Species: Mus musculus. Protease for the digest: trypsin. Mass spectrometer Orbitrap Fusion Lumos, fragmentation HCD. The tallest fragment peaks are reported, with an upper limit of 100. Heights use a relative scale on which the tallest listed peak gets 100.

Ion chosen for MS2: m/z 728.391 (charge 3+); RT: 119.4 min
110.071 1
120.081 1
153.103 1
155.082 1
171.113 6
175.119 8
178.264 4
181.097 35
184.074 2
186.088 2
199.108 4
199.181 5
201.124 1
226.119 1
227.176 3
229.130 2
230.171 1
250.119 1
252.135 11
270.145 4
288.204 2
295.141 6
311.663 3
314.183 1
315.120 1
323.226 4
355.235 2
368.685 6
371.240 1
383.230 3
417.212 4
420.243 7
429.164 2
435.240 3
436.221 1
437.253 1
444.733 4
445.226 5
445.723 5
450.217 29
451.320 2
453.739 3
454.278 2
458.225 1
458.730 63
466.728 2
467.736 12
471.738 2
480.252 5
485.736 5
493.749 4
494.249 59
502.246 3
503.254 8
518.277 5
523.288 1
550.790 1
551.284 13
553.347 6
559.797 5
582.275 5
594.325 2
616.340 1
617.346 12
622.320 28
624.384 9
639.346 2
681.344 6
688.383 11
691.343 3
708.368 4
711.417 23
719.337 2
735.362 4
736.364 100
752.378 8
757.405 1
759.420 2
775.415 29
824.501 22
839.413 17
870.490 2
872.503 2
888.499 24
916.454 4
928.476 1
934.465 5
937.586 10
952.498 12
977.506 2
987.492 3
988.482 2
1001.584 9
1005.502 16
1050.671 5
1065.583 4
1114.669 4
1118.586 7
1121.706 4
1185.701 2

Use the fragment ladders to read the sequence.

From precursor m/z 728.391 and charge 3+, the neutral mass comes to 2182.151 Da.

Take water plus a proton (19.018) as the start and read the y series from the C-terminus:
y1 175.119: +156.101 = R
y2 288.204: +113.085 = L/I
y3 435.240: +147.036 = M(+15.99)
y4 582.275: +147.035 = M(+15.99)
y5 681.344: +99.069 = V
y6 752.378: +71.034 = A
y7 839.413: +87.035 = S
y8 952.498: +113.085 = L/I
y9 1065.583: +113.085 = L/I
End of the y ladder to MH+: 1117.58 = a gap (residues unknown)

b ladder (N-terminus first), start = proton (1.007):
b1 420.243: +419.236 = D with the terminal +304.21
b2 551.284: +131.041 = M
b3 622.320: +71.036 = A
b4 736.364: +114.044 = N
b6 934.465: +198.101 = a gap consistent with P + T
b7 1005.502: +71.037 = A
b8 1118.586: +113.084 = L/I

From these steps alone: [TMTpro]-DMAN{198.101}ALLLSAVM[Oxidation]M[Oxidation]LR. L stands for leucine or isoleucine, which have the same mass.

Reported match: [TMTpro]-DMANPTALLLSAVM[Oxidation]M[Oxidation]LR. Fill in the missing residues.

The gap of 198.101 is PT, calculated 198.100.
Its calculated mass is 2182.148 Da, and the precursor gives 2182.151.

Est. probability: 99%
Identified fragments: 175.119 is y1, 288.204 is y2, 435.240 is y3, 582.275 is y4, 681.344 is y5, 752.378 is y6, 839.413 is y7, 952.498 is y8, 1065.583 is y9, 420.243 is b1, 551.284 is b2, 622.320 is b3, 736.364 is b4, 934.465 is b6, 1005.502 is b7, 1118.586 is b8, 371.240 is y3-CH4SO, 518.277 is y4-CH4SO, 617.346 is y5-CH4SO, 688.383 is y6-CH4SO, 735.362 is y6-NH3, 775.415 is y7-CH4SO, 888.499 is y8-CH4SO, 1001.584 is y9-CH4SO, 1114.669 is y10-CH4SO, 1185.701 is y11-CH4SO, 719.337 is b4-NH3, 916.454 is b6-H2O, 987.492 is b7-H2O, 988.482 is b7-NH3, 523.288 is a2, 594.325 is a3, 708.368 is a4, 977.506 is a7, 252.135 is int. PTA-H2O, 270.145 is int. PTA, 383.230 is int. PTAL